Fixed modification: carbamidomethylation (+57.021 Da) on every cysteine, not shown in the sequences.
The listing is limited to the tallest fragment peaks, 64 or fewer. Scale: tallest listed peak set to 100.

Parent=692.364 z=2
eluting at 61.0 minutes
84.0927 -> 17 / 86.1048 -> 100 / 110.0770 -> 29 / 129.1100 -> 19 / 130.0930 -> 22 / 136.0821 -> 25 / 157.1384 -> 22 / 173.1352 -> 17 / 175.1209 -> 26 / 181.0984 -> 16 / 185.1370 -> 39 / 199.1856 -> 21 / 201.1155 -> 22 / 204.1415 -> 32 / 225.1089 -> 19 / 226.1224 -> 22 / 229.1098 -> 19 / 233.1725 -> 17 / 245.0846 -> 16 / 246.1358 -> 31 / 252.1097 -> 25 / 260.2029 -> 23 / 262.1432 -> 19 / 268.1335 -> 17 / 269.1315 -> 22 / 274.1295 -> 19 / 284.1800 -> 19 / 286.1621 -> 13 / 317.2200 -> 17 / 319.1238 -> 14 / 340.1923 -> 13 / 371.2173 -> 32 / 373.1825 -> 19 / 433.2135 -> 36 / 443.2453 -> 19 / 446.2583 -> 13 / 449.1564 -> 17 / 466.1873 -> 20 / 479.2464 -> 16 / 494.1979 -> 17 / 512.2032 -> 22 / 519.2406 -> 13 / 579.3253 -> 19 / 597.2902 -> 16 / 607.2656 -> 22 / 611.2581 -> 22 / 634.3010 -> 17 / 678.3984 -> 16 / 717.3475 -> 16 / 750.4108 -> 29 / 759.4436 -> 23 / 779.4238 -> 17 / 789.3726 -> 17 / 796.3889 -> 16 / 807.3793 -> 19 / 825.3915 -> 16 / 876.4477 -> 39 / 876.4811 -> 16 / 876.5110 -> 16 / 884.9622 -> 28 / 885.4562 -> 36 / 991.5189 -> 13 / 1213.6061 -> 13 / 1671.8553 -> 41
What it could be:
#1 EMNHILSIEIGK | probable, 90%
Modifications: none
Calculated mass: 1382.7228 Da
Share of listed intensity explained: 15%
Cleavages seen: 6 of 11
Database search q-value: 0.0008
Source protein: Acetyl-coenzyme A synthetase (acsA, O25686)
Position in protein: 592-603
Annotated peaks:
84.0927 -> 17 = unassigned / 86.1048 -> 100 = unassigned / 110.0770 -> 29 = unassigned / 129.1100 -> 19 = unassigned / 130.0930 -> 22 = unassigned / 136.0821 -> 25 = unassigned / 157.1384 -> 22 = unassigned / 173.1352 -> 17 = unassigned / 175.1209 -> 26 = unassigned / 181.0984 -> 16 = unassigned / 185.1370 -> 39 = unassigned / 199.1856 -> 21 = unassigned / 201.1155 -> 22 = unassigned / 204.1415 -> 32 = y2 / 225.1089 -> 19 = unassigned / 226.1224 -> 22 = unassigned / 229.1098 -> 19 = unassigned / 233.1725 -> 17 = unassigned / 245.0846 -> 16 = unassigned / 246.1358 -> 31 = unassigned / 252.1097 -> 25 = unassigned / 260.2029 -> 23 = unassigned / 262.1432 -> 19 = unassigned / 268.1335 -> 17 = unassigned / 269.1315 -> 22 = unassigned / 274.1295 -> 19 = unassigned / 284.1800 -> 19 = unassigned / 286.1621 -> 13 = unassigned / 317.2200 -> 17 = y3 / 319.1238 -> 14 = unassigned / 340.1923 -> 13 = unassigned / 371.2173 -> 32 = y7-H2O²⁺ / 373.1825 -> 19 = unassigned / 433.2135 -> 36 = unassigned / 443.2453 -> 19 = unassigned / 446.2583 -> 13 = y4 / 449.1564 -> 17 = unassigned / 466.1873 -> 20 = unassigned / 479.2464 -> 16 = unassigned / 494.1979 -> 17 = b4-H2O / 512.2032 -> 22 = b4 / 519.2406 -> 13 = unassigned / 579.3253 -> 19 = unassigned / 597.2902 -> 16 = unassigned / 607.2656 -> 22 = b5-H2O / 611.2581 -> 22 = unassigned / 634.3010 -> 17 = unassigned / 678.3984 -> 16 = unassigned / 717.3475 -> 16 = unassigned / 750.4108 -> 29 = unassigned / 759.4436 -> 23 = y7 / 779.4238 -> 17 = unassigned / 789.3726 -> 17 = unassigned / 796.3889 -> 16 = unassigned / 807.3793 -> 19 = b7-H2O / 825.3915 -> 16 = b7 / 876.4477 -> 39 = unassigned / 876.4811 -> 16 = unassigned / 876.5110 -> 16 = unassigned / 884.9622 -> 28 = unassigned / 885.4562 -> 36 = unassigned / 991.5189 -> 13 = unassigned / 1213.6061 -> 13 = unassigned / 1671.8553 -> 41 = unassigned

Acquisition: Recorded for this sample: organism: Helicobacter pylori. Digestion was done with trypsin.